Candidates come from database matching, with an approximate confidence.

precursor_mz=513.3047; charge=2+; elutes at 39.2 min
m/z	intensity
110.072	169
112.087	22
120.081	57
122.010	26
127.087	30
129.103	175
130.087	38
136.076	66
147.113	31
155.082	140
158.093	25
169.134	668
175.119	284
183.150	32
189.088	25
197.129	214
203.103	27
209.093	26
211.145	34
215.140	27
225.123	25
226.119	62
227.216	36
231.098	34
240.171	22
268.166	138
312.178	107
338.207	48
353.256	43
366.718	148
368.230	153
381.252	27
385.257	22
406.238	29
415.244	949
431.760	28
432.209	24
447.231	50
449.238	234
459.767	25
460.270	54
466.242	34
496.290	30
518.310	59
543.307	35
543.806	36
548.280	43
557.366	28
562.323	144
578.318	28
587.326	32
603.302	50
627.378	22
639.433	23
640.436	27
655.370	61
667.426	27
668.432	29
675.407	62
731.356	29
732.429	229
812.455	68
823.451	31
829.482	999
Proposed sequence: PVPGLIHHR (secure, 99%)
Mods: none
Formula: C47H76N16O10
Precursor mass error: +1.8 ppm
Matched intensity: 75%
Bond coverage: 7 of 8
Protein: Eukaryotic translation initiation factor 4E transporter isoform X1 (eif4enif1, A0AC58JRD3)
Species: Danio rerio
Residues whose order the peaks leave open: P1-V2
Interpreted peaks: 110.072 (Imm-H) | 112.087 (Imm-R-NH3) | 127.087 (internal PG-CO) | 155.082 (internal PG) | 158.093 (y1-NH3) | 169.134 (a2) | 175.119 (y1) | 197.129 (b2) | 268.166 (internal PGL) | 312.178 (y2) | 338.207 (y5²⁺) | 366.718 (y6²⁺) | 381.252 (internal PGLI) | 415.244 (y7²⁺) | 432.209 (y3-NH3) | 449.238 (y3) | 518.310 (internal PGLIH) | 562.323 (y4) | 655.370 (internal PGLIHH) | 675.407 (y5) | 732.429 (y6) | 812.455 (y7-NH3) | 829.482 (y7)

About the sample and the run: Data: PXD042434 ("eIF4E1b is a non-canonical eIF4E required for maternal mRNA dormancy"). Material from Danio rerio was analysed. Digestion was done with trypsin. The fragmentation method was HCD.